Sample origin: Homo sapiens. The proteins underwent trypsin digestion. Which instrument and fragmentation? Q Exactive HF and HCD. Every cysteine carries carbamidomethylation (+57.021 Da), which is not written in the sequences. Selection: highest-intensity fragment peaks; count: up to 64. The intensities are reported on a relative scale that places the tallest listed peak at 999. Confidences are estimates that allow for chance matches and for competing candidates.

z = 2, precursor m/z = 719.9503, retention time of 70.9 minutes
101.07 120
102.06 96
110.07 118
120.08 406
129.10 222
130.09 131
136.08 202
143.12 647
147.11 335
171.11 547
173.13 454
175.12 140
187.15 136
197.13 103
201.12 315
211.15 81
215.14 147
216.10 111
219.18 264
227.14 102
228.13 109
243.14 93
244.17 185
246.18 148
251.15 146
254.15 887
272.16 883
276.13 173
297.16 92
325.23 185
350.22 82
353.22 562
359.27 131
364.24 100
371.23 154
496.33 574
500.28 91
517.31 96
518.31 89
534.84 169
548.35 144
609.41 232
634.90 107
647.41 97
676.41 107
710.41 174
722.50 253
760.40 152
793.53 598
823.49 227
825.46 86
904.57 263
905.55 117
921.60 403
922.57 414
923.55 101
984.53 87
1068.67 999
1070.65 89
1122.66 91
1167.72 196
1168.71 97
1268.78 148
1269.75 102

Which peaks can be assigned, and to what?
* 147.11 = y1 +K
* 246.18 = y2 +V
* 359.27 = y3 +L
* 496.33 = y4 +H
* 609.41 = y5 +I
* 722.50 = y6 +L
* 793.53 = y7 +A
* 921.60 = y8 +Q
* 1068.67 = y9 +F
* 534.84 = y9^2
* 1167.72 = y10 +V
* 1268.78 = y11 +T
* 634.90 = y11^2
* 171.11 = b2 +GI
* 272.16 = b3 +T
* 371.23 = b4 +V
* 518.31 = b5 +F
* 129.10 = y1-H2O
* 130.09 = y1-NH3
* 904.57 = y8-NH3
* 254.15 = b3-H2O
* 353.22 = b4-H2O
* 143.12 = a2
* 244.17 = a3
* 173.13 = TV-CO internal
* 201.12 = TV internal
* 251.15 = IH internal
* 276.13 = FQ internal
* 350.22 = HLV internal
* 364.24 = LIH internal
* 101.07 = Imm-Q
* 110.07 = Imm-H
* 120.08 = Imm-F

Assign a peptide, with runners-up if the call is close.
- GITVFQALIHLVK (confidence 0.99)